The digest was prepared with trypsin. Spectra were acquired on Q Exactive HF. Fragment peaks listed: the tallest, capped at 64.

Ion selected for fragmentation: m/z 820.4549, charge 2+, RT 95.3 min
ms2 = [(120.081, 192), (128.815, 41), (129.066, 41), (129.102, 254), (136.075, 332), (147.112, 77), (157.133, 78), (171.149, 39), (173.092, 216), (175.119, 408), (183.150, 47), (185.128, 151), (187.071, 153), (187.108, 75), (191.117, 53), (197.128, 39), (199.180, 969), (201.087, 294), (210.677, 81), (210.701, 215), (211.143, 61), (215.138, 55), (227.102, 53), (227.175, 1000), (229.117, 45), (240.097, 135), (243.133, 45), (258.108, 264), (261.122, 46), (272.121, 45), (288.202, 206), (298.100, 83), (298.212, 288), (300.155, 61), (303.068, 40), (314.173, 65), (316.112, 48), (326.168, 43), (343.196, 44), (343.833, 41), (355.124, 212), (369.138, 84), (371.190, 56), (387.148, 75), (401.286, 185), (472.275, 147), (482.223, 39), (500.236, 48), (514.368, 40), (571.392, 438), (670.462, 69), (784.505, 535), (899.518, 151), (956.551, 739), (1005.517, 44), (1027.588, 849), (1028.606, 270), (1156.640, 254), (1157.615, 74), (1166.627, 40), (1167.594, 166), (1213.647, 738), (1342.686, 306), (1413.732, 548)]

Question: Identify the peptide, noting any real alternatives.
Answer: ILAEGEAGDNVGLLLR [near certain]

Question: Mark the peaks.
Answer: y1 +R = 175.12; y2 +L = 288.20; y3 +L = 401.29; y4 +L = 514.37; y5 +G = 571.39; y6 +V = 670.46; y7 +N = 784.51; y9 +GD = 956.55; y10 +A = 1027.59; y11 +E = 1156.64; y12 +G = 1213.65; y13 +E = 1342.69; y14 +A = 1413.73; b2 +IL = 227.18; b3 +A = 298.21; a2 = 199.18; AG internal = 129.07; LA-CO internal = 157.13; AE-CO internal = 173.09; LA internal = 185.13; EG internal = 187.07; AE internal = 201.09; AEG-H2O internal = 240.10; AEG internal = 258.11; EGE-H2O internal = 298.10; LAE internal = 314.17; EGE internal = 316.11; LAEG internal = 371.19; AEGE internal = 387.15; y10 isotope = 1028.61

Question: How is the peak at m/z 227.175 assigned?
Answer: m/z: 227.175 | Ion: b2 | Description: the first 2 residues (IL), charge 1+